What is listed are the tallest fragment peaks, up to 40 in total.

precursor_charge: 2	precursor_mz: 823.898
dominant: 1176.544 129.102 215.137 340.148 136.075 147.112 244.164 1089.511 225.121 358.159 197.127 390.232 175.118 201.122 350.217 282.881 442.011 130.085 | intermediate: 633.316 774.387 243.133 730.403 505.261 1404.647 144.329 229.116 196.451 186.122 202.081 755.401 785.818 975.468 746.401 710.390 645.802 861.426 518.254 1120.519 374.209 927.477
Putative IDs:
  ELDLSNNDLQDSGVK (0.99)
PTMs: none
Molecular formula: C67H111N19O29
Calculated mass: 1645.7795 Da
Share of listed intensity explained: 58%
Bond coverage: 11 of 14
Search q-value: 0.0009
Fragment assignments:
- 1176.54: y11
- 129.10: y1-H2O
- 215.14: a2
- 340.15: b3-H2O
- 147.11: y1
- 1089.51: y10
- 225.12: b2-H2O
- 358.16: b3
- 390.23: y4
- 201.12: LS internal
- 130.09: y1-NH3
- 633.32: y6
- 243.13: b2
- 505.26: y5
- 1404.65: y13
- 229.12: LD internal
- 202.08: SN internal
- 975.47: y9
- 746.40: y7
- 861.43: y8

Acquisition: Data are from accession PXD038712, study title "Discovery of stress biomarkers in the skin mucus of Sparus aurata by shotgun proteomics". organism=Sparus aurata. Recorded for this sample: material: skin mucus; treatment: hypoxia. The sample was digested using trypsin. Instrument for these spectra: Q Exactive.